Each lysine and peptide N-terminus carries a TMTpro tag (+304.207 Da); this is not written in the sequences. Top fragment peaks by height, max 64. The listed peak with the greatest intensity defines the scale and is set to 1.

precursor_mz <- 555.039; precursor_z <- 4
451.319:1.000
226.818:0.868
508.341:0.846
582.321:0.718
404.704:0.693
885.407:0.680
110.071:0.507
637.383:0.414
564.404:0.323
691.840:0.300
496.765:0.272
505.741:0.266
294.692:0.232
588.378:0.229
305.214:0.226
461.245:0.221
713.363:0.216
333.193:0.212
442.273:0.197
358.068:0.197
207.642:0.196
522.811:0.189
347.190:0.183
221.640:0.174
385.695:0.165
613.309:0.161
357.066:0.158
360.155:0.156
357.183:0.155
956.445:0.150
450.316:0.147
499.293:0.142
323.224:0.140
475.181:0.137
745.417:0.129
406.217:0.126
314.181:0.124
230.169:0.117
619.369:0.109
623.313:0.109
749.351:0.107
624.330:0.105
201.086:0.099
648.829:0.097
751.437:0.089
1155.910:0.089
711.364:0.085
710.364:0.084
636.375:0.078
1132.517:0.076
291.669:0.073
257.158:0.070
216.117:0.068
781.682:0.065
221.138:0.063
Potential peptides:
1. GHGHDLAPFDDYHK - 98%
PTMs: only the fixed ones | Precursor neutral mass: 2216.127 Da | Residues the ladder does not order: G1-H2, G3-H4, P8-D11
Peak labels:
- 110.071: H immonium
- 294.692: y2++
- 305.214: tag ion
- 347.190: b4++
- 360.155: int. PFD
- 404.704: b5++
- 451.319: y1+
- 461.245: b6++
- 475.181: int. PFDD
- 496.765: b7++
- 499.293: b2+
- 588.378: y2+
- 613.309: y7++
- 648.829: y8++
- 751.437: y3+
Further peaks fit a co-eluting peptide: GYGMGDAAEGK [z=3] - y2+ 508.341, b3+ 582.321, y3+ 637.383, b4+ 713.363, b6+ 885.407, b7+ 956.445

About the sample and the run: Digestion of the proteins employed trypsin. The instrument used was Orbitrap Fusion Lumos.